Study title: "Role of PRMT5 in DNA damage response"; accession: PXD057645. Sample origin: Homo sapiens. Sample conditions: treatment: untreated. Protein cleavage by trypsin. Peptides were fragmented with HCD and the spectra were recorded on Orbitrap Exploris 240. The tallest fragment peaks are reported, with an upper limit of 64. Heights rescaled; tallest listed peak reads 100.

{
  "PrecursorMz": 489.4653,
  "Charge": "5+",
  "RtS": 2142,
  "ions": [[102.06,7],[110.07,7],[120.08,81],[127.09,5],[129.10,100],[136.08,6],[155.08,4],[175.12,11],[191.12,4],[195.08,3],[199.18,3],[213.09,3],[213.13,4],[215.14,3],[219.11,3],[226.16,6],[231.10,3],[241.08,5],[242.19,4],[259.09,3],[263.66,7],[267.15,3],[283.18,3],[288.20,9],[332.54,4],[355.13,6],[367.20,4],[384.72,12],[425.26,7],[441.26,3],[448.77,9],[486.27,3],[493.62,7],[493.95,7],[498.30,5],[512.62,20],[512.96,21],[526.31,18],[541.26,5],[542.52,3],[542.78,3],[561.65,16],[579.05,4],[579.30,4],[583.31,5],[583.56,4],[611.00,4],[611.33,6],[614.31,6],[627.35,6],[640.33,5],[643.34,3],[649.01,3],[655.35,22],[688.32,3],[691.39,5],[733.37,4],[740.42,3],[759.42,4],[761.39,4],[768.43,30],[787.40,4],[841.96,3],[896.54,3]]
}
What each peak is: 175.12 [y1 +R]; 288.20 [y2 +I]; 425.26 [y3 +H]; 213.13 [y3²⁺]; 526.31 [y4 +T]; 263.66 [y4²⁺]; 655.35 [y5 +E]; 768.43 [y6 +L]; 384.72 [y6²⁺]; 448.77 [y7²⁺ +K]; 498.30 [y8²⁺ +V]; 332.54 [y8³⁺]; 627.35 [y10²⁺ +EE]; 691.39 [y11²⁺ +K]; 493.62 [y12³⁺ +P]; 512.62 [y13³⁺ +G]; 841.96 [y14²⁺ +F]; 561.65 [y14³⁺]; 242.19 [b2 +LK]; 614.31 [b5 +EEN]; 761.39 [b6 +F]; 759.42 [y13-H2O²⁺]; 127.09 [int. GP-CO]; 155.08 [int. GP]; 213.09 [int. ET-H2O]; 226.16 [int. PK]; 231.10 [int. ET]; 241.08 [int. EE-H2O]; 259.09 [int. EE]; 283.18 [int. GPK]; 583.31 [int. PKEEV]; 102.06 [imm(E)]; 110.07 [imm(H)]; 120.08 [imm(F)]; 493.95 [y12³⁺ 13C]; 512.96 [y13³⁺ 13C]
Putative IDs:
1. LKEENFFGPKEEVKLETHIR | 99%
Calculated mass: 2442.2907 Da
Intensity explained: 65%
Bond coverage: 15 of 19
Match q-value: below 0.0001
Protein's organism: Homo sapiens
Stretches of unproven order: L1-K2, E3-N5